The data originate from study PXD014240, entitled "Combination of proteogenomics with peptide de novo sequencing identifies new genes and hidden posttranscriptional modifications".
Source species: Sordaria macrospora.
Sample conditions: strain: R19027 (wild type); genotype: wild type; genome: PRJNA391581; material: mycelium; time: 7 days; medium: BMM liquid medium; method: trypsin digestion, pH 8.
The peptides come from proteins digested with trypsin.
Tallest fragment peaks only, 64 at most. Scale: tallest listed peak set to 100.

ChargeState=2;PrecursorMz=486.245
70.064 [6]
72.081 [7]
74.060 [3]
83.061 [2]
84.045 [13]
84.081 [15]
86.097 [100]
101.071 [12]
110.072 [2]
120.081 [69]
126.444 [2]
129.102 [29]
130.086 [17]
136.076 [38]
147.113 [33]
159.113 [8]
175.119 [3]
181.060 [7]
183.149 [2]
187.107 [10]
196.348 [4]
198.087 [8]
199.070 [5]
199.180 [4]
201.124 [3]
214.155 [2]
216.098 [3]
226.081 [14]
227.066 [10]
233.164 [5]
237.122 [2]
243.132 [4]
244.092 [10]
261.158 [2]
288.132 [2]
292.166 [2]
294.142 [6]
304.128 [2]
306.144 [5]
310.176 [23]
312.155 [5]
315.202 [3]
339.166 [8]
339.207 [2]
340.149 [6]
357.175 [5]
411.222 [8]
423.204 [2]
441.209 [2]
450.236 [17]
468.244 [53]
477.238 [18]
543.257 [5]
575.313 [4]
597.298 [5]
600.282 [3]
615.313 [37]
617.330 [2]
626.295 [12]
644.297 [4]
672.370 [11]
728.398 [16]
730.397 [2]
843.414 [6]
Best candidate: QDLFGTYK [confident]
PTMs: none; Elemental formula: C45H66N10O14; Calculated monoisotopic mass: 970.4760 Da; Matched intensity: 81%; Bonds covered: 6 of 7; Protein: Isocitrate lyase (SMACR_05989, A0A8S8ZY88); Organism: Sordaria macrospora
Ions assigned:
147.113 → y(1) +K
310.176 → y(2) +Y
411.222 → y(3) +T
468.244 → y(4) +G
615.313 → y(5) +F
728.398 → y(6) +L
244.092 → b(2) +QD
357.175 → b(3) +L
129.102 → y(1)-H2O
130.086 → y(1)-NH3
292.166 → y(2)-H2O
450.236 → y(4)-H2O
597.298 → y(5)-H2O
226.081 → b(2)-H2O
227.066 → b(2)-NH3
339.166 → b(3)-H2O
340.149 → b(3)-NH3
543.257 → b(5)-H2O
644.297 → b(6)-H2O
101.071 → a(1)
216.098 → a(2)
477.238 → precursor-H2O^2+
233.164 → internal LF-CO
261.158 → internal LF
288.132 → internal FGT-H2O
306.144 → internal FGT
74.060 → imm(T)
84.045 → imm(Q-NH3)
84.081 → imm(K-NH3)
86.097 → imm(L/I)
120.081 → imm(F)
136.076 → imm(Y)